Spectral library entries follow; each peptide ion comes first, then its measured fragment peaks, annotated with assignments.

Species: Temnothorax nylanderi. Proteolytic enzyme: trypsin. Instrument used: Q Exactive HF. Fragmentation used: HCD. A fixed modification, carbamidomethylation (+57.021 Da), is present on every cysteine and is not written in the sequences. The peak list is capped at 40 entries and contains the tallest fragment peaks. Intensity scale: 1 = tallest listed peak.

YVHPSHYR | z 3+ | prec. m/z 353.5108
111.075=0.04
112.087=0.03 (imm R-NH3)
115.022=0.03
119.050=0.06
129.103=0.06
136.076=1.00 (imm Y)
138.068=0.03
147.045=0.03
160.043=0.05
166.061=0.16
175.119=0.14 (y1+)
178.054=0.04
183.115=0.04
207.937=0.04
209.140=0.07 (internal VH-CO)
220.110=0.06
225.947=0.07
226.954=0.03
228.277=0.05
234.931=0.05
235.118=0.09 (internal HP)
235.145=0.18 (a2+)
237.135=0.15 (internal VH)
238.124=0.05 (y3++)
244.065=0.04
266.134=0.06 (y6+++)
281.639=0.03 (y4++)
312.850=0.03
330.167=0.13 (y5++)
336.148=0.03
338.183=0.10 (y2+)
389.692=0.05 (y6-H2O++)
398.697=0.04 (y6++)
400.196=0.03 (b3+)
460.252=0.03
475.240=0.07 (y3+)
562.274=0.15 (y4+)
641.322=0.04 (y5-H2O+)
642.310=0.06
659.327=0.52 (y5+)
Probability: 99%

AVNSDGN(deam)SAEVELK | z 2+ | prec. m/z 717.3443
160.043=0.14
165.395=0.02
171.114=0.08 (b2+)
174.088=0.02
175.119=0.02
176.020=0.06
178.022=0.02
178.053=1.00
179.039=0.02
180.048=0.09
192.015=0.03
202.083=0.05
203.021=0.03
210.026=0.38
212.020=0.09
228.252=0.05
228.283=0.03
230.113=0.02
232.200=0.02
260.041=0.14
260.198=0.04 (y2+)
262.061=0.04
268.132=0.02 (b3-NH3+)
275.192=0.03
278.052=0.03
285.157=0.05 (b3+)
294.032=0.02
352.470=0.02
371.229=0.03 (y3-H2O+)
389.242=0.03 (y3+)
460.152=0.02
488.307=0.02 (y4+)
688.388=0.04 (y6+)
775.424=0.05 (y7+)
832.114=0.02
947.469=0.06 (y9+)
1062.500=0.05 (y10+)
1149.544=0.07 (y11+)
1246.532=0.03 (y12-NH3+)
1263.571=0.06 (y12+)
Probability: 95%